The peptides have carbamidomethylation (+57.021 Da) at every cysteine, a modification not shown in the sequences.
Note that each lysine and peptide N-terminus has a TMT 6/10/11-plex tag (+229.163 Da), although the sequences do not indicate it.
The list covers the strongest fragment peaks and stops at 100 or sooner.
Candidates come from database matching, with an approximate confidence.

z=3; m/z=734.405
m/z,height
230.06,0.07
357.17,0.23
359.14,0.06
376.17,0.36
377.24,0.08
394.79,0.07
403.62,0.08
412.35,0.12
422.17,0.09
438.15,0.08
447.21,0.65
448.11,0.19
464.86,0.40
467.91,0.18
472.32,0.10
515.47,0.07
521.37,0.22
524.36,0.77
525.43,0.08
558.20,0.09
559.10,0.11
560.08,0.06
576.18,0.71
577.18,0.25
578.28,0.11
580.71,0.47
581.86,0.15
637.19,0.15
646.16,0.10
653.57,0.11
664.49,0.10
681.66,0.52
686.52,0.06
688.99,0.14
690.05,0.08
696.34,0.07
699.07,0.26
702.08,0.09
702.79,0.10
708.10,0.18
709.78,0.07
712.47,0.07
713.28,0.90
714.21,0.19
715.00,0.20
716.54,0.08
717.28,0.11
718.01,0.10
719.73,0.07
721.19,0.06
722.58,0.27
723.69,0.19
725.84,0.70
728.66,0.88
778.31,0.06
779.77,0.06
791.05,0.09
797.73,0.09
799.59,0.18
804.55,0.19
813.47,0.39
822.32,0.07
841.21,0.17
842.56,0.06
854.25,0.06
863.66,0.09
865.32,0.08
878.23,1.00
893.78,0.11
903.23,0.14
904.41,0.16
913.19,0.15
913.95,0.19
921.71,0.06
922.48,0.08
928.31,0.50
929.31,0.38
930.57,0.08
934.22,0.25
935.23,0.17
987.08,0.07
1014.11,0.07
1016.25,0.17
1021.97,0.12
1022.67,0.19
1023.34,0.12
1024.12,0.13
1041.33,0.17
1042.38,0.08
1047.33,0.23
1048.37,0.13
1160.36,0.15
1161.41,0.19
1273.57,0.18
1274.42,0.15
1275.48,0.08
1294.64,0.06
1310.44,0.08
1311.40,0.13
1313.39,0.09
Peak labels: y1 +K 376.17, y2 +A 447.21, y3 +E 576.18, y4 +H 713.28, y4^2 357.17, y5 +Q 841.21, y6 +S 928.31, y6^2 464.86, y7 +I 1041.33, y7^2 521.37, y12^2 822.32, y13^2 +S 865.32, y14^2 +L 921.71, b3 +ELS 559.10, b4 +S 646.16, b6 +CQ 934.22, b7 +L 1047.33, b7^2 524.36, b8^2 +L 580.71, b9 +I 1273.57, b9^2 637.19, b12^2 +SQH 813.47, b13^2 +E 878.23, y3-18 558.20, b14-18^2 904.41, y1 13C 377.24, y2 13C 448.11, y3 13C 577.18, y4 13C 714.21, y6 13C 929.31, b6 13C 935.23, y7 13C 1042.38, b7 13C 1048.37, b9 13C 1274.42
Ranked matches:
1. ELSSCQLLISQHEAK [0.99]
Share of listed intensity explained: 53% | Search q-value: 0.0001 | Species: Mus musculus | Order not fixed by the main ion series: C5-Q6

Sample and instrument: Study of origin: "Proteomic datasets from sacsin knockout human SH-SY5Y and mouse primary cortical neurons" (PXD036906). The sample was prepared from Mus musculus. The proteins underwent trypsin digestion. Peptide fragmentation: CID. Expect fragment mass errors of up to 0.5 m/z.